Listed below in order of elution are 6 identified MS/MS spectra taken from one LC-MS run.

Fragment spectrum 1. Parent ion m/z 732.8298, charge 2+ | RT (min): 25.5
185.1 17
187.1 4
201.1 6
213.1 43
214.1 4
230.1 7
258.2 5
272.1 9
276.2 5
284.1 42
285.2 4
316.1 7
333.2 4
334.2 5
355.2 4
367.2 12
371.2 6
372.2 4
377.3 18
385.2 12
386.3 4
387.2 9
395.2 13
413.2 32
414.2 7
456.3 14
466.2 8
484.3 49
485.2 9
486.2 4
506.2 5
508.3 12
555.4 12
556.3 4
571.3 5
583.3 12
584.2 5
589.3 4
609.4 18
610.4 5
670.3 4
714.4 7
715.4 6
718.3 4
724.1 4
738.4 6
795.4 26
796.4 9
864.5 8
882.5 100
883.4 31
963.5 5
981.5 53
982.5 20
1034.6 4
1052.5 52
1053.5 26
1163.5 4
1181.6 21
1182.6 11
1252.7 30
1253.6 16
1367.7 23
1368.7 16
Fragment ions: y2 (276.2); y3 (377.3); y4 (508.3); y5 (609.4); y6 (738.4); y7 (795.4); y8 (882.5); y9 (981.5); y10 (1052.5); y11 (1181.6); y12 (1252.7); y13 (1367.7); b2 (213.1); b3 (284.1); b4 (413.2); b5 (484.3); b6 (583.3); b7 (670.3); y2-H2O (258.2); y8-H2O (864.5); y9-H2O (963.5); y10-H2O (1034.6); y11-H2O (1163.5); b4-H2O (395.2); b5-H2O (466.2); a2 (185.1); a4 (385.2); a5 (456.3); a6 (555.4); precursor-H2O^2 (724.1); b4 iso1 (414.2); b5 iso1 (485.2); b6 iso1 (584.2); y5 iso1 (610.4); y7 iso1 (796.4); y8 iso1 (883.4); y9 iso1 (982.5); y10 iso1 (1053.5); y11 iso1 (1182.6); y12 iso1 (1253.6); y13 iso1 (1368.7)
Ranking:
* PDAEAVSGETMTEK, 99%
Modified residues: none
Molecular formula: C59H97N15O26S
Explained intensity: 86%
Neutral mass: 1463.645 Da
Stretches of unproven order: E13-K14

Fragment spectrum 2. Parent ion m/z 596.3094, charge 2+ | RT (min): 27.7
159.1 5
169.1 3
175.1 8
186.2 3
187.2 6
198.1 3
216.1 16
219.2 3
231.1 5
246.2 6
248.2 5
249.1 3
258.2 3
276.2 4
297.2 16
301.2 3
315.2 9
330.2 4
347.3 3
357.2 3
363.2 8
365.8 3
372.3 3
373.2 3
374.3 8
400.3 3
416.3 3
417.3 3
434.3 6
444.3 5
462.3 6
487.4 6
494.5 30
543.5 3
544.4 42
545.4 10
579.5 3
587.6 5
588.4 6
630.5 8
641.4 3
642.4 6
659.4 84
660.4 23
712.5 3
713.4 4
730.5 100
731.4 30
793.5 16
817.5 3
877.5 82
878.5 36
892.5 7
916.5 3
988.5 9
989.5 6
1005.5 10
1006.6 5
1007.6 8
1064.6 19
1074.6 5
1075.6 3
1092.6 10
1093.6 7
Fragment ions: y1 (175.1); y2 (246.2); y3 (374.3); y4 (487.4); y5 (544.4); y6 (659.4); y6^2 (330.2); y7 (730.5); y7^2 (365.8); y8 (877.5); y9 (1005.5); y10 (1092.6); b2 (187.2); b3 (315.2); b4 (462.3); y3-NH3 (357.2); y6-H2O (641.4); y6-NH3 (642.4); y7-NH3 (713.4); y9-NH3 (988.5); y10-H2O (1074.6); b2-H2O (169.1); b3-H2O (297.2); b4-H2O (444.3); a2 (159.1); a4 (434.3); y5 iso1 (545.4); y6 iso1 (660.4); y7 iso1 (731.4); y8 iso1 (878.5); y9 iso1 (1006.6); y10 iso1 (1093.6)
Ranking:
* VSQFAN[Deamidated]GLQAR, 98%
Modified residues: deamidation on N6
Molecular formula: C51H82N16O17
Explained intensity: 74%
Neutral mass: 1190.604 Da
Stretches of unproven order: none

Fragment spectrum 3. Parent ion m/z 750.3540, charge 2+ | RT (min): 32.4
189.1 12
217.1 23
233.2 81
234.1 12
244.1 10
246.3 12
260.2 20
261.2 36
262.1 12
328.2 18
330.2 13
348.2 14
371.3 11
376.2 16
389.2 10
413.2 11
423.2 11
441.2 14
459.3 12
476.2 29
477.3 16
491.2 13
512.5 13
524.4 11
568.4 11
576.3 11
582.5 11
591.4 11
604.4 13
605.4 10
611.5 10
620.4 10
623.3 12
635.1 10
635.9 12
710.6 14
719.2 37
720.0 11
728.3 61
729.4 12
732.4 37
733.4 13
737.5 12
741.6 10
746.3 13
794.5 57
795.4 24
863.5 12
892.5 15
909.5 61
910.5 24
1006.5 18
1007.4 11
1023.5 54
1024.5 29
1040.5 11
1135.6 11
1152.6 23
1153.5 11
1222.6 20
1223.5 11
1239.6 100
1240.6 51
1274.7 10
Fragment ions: y2 (260.2); y3 (389.2); y4 (476.2); y5 (623.3); y6 (737.5); y7 (794.5); y8 (909.5); y9 (1023.5); y9^2 (512.5); y10 (1152.6); y11 (1239.6); y11^2 (620.4); b2 (261.2); b3 (348.2); b4 (477.3); b5 (591.4); y3-H2O (371.3); y8-NH3 (892.5); y10-NH3 (1135.6); b3-H2O (330.2); b7-NH3 (746.3); a2 (233.2); b4-H2O or y4-NH3 (459.3); b9-H2O or y9-NH3 (1006.5); y11-NH3 or b11-H2O (1222.6); precursor-H2O^2 (741.6); y7 iso1 (795.4); y8 iso1 (910.5); y10 iso1 (1153.5)
Ranking:
* LFSENN[Deamidated]GNFSEIK, 90%
Modified residues: deamidation on N6
Molecular formula: C66H98N16O24
Explained intensity: 56%
Neutral mass: 1498.693 Da
Stretches of unproven order: L1-F2, I12-K13

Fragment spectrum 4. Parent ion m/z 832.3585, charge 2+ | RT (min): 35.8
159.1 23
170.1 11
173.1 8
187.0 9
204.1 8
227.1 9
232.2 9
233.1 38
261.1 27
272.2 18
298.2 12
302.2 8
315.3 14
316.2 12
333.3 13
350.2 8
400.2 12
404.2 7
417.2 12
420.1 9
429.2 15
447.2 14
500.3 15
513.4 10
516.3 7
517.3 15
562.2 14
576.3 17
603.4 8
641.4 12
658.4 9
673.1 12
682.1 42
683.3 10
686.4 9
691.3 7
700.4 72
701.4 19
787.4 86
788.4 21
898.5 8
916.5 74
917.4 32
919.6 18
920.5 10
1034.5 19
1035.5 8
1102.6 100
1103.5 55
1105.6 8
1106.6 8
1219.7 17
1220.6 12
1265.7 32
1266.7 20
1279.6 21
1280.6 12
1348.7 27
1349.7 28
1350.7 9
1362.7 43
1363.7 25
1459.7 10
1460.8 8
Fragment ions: y2 (232.2); y4 (417.2); y5 (603.4); y6 (700.4); y7 (787.4); y8 (916.5); y9 (1102.6); y10 (1265.7); y11 (1362.7); y11^2 (682.1); b2 (173.1); b3 (302.2); b5 (562.2); y4-NH3 (400.2); y8-H2O (898.5); imm. W (159.1); y6 iso1 (701.4); y7 iso1 (788.4); y8 iso1 (917.4); y9 iso1 (1103.5); y10 iso1 (1266.7); y11 iso1 (1363.7)
Ranking:
* DGEPYWESPWGQGR, 99%
Modified residues: none
Molecular formula: C75H98N20O24
Explained intensity: 56%
Neutral mass: 1662.702 Da
Stretches of unproven order: D1-G2, G11-Q12, G13-R14

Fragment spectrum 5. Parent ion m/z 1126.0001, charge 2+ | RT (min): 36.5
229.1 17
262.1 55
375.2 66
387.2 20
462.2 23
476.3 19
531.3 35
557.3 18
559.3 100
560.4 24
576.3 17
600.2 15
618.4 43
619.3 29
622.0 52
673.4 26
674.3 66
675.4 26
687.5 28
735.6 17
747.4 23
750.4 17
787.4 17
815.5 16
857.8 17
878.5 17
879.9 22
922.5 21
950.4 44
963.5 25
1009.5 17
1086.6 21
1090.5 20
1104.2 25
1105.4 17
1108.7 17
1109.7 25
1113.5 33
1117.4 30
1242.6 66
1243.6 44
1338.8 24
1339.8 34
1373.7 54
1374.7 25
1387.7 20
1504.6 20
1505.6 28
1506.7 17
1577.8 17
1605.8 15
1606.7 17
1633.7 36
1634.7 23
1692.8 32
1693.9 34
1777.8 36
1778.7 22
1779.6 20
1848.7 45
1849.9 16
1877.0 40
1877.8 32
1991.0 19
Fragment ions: y2 (262.1); y3 (375.2); y5 (531.3); y6 (618.4); y7 (747.4); y8 (878.5); y9 (1009.5); y13 (1577.8); y14 (1692.8); b3 (387.2); b5 (559.3); b6 (674.3); b7 (787.4); b8 (950.4); b9 (1113.5); b9^2 (557.3); b10 (1242.6); b10^2 (622.0); b11 (1373.7); b11^2 (687.5); b12 (1504.6); b13 (1633.7); b15 (1777.8); b16 (1877.0); a8 (922.5); precursor-H2O^2 (1117.4); b5 iso1 (560.4); b6 iso1 (675.4); b10 iso1 (1243.6); b11 iso1 (1374.7); b13 iso1 (1634.7); y14 iso1 (1693.9); b15 iso1 (1778.7); b16 iso1 (1877.8)
Ranking:
* TREGN[Deamidated]DLYYEMMESGVIDK, 98%
Modified residues: deamidation on N5
Molecular formula: C95H147N23O36S2
Explained intensity: 66%
Neutral mass: 2249.986 Da
Stretches of unproven order: T1-E3, G4-N5, D18-K19

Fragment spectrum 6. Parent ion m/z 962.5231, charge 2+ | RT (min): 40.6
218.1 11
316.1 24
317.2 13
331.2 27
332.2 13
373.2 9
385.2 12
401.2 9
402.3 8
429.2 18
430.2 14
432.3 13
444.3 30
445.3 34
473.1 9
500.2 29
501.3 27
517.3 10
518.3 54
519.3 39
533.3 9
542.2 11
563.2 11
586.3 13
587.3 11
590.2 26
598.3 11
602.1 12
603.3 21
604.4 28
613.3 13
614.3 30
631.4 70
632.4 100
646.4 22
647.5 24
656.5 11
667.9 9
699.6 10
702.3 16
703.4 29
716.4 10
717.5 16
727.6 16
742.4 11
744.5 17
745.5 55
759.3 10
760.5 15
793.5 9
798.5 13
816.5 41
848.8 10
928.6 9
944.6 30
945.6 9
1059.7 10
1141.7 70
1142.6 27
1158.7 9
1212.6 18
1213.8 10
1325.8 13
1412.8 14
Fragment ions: y4 (432.3); y6 (604.4); y7 (717.5); y11 (1141.7); y12 (1212.6); y13 (1325.8); y14 (1412.8); y6-H2O (586.3); y11 iso1 (1142.6); y12 iso1 (1213.8)
Ranking:
* GILDLSLAPTPEIGDSVAR, 85%
* anything else, 15%
Modified residues: none
Molecular formula: C84H142N22O29
Explained intensity: 17%
Neutral mass: 1923.032 Da
Stretches of unproven order: G1-L5, P9-E12, G14-D15, S16-R19

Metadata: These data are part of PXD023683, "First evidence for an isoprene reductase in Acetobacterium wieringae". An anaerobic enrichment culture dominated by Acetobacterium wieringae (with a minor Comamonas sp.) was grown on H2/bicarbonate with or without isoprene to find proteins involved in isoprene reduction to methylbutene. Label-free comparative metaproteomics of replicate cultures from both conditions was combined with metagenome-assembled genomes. Protease used: trypsin. Fragmentation: HCD; instrument: Orbitrap Fusion Lumos. Fragment tolerance: 0.5 m/z.